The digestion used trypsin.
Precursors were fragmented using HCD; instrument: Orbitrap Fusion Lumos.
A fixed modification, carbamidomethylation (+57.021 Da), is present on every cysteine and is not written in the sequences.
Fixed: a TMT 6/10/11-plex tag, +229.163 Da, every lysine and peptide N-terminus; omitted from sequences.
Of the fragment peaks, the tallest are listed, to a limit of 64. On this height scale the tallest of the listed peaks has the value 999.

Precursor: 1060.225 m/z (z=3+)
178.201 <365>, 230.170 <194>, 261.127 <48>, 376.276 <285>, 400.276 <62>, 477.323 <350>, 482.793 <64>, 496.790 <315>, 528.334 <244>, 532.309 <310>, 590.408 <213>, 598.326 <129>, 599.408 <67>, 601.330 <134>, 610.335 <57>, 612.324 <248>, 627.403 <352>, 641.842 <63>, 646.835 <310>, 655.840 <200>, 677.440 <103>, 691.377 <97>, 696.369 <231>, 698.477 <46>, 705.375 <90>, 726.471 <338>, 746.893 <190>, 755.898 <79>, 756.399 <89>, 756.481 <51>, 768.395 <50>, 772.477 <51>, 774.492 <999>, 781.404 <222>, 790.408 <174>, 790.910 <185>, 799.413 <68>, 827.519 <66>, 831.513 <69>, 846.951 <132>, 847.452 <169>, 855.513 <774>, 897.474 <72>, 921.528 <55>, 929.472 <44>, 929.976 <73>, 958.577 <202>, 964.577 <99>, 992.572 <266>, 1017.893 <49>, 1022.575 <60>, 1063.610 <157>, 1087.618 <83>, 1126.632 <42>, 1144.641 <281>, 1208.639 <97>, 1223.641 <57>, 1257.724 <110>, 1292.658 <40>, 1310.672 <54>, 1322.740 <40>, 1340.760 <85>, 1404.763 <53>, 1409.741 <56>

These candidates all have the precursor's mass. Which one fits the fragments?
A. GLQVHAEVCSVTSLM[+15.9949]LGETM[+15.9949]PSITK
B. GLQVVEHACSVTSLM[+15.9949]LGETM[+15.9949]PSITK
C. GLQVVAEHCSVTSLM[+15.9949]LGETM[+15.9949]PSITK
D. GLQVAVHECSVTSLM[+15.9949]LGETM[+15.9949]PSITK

The answer is B.

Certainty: 99%
Peaks accounted for: {"230.170": "whole tag", "261.127": "int. LM[+15.9949]", "376.276": "y1", "400.276": "b2", "477.323": "y2", "496.790": "b7(2+)", "528.334": "b3", "532.309": "b8(2+)", "590.408": "y3", "599.408": "a4", "612.324": "b9(2+)", "627.403": "b4", "646.835": "b10-H2O(2+)", "655.840": "b10(2+)", "677.440": "y4", "696.369": "b11-H2O(2+)", "698.477": "a5", "705.375": "b11(2+)", "726.471": "b5", "746.893": "b12-H2O(2+)", "755.898": "b12(2+)", "756.399": "b12(2+)+i", "756.481": "y5-H2O", "774.492": "y5", "790.408": "b13-H2O(2+)", "790.910": "b13-H2O(2+)+i", "799.413": "b13(2+)", "827.519": "a6", "846.951": "b14-H2O(2+)", "847.452": "b14-H2O(2+)+i", "855.513": "b6", "921.528": "y6", "929.472": "b15(2+)", "929.976": "b15(2+)+i", "958.577": "y7-CH4SO", "964.577": "a7", "992.572": "b7", "1022.575": "y7", "1063.610": "b8", "1087.618": "y8-CH4SO", "1144.641": "y9-CH4SO", "1208.639": "y9", "1223.641": "b9", "1257.724": "y10-CH4SO", "1292.658": "b10-H2O", "1310.672": "b10", "1404.763": "y11-CH4SO", "1409.741": "b11"}